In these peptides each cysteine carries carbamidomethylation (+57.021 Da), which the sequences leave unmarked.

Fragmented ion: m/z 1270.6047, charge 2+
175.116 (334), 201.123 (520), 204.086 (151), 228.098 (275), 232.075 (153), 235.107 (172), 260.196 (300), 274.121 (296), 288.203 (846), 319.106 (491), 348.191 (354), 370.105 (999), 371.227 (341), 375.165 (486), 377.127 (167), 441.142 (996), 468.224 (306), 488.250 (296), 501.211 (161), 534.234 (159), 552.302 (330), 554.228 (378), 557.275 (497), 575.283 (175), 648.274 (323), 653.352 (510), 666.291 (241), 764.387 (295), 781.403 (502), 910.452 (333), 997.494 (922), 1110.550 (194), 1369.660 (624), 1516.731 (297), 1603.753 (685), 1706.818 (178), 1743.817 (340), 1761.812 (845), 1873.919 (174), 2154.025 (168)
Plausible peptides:
  SLFSCAIGTSFVCLSEQTYELK - 99%
Precursor mass error: -1.0 ppm | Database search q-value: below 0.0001 | Protein: Putative lysosome-associated membrane glycoprotein (A0A3Q0KHN9) | Residues: 143-164 | Taxon: Schistosoma mansoni | Neutral mass: 2539.195 Da | Order taken from the database: S1-L2, S4-A6, G8-T9, V12-C13, Y19-E20, L21-K22
Matched peaks: [(997.494, "y8"), (1761.812, "y15"), (1603.753, "y13"), (1369.660, "y11"), (201.123, "b2"), (653.352, "y5"), (781.403, "y6"), (319.106, "SCA internal"), (348.191, "b3"), (371.227, "y3-H2O"), (1743.817, "y15-H2O"), (910.452, "y7"), (552.302, "y4"), (648.274, "b6-H2O"), (260.196, "y2"), (1516.731, "y12"), (274.121, "CL internal"), (764.387, "y6-NH3"), (666.291, "b6"), (1110.550, "y9"), (235.107, "FS internal"), (232.075, "CA internal")]

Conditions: Source species: Schistosoma mansoni. The sample: material: male posterior third (back end); time: adult, 45 days after mouse infection; sex: male. Proteins were digested with trypsin.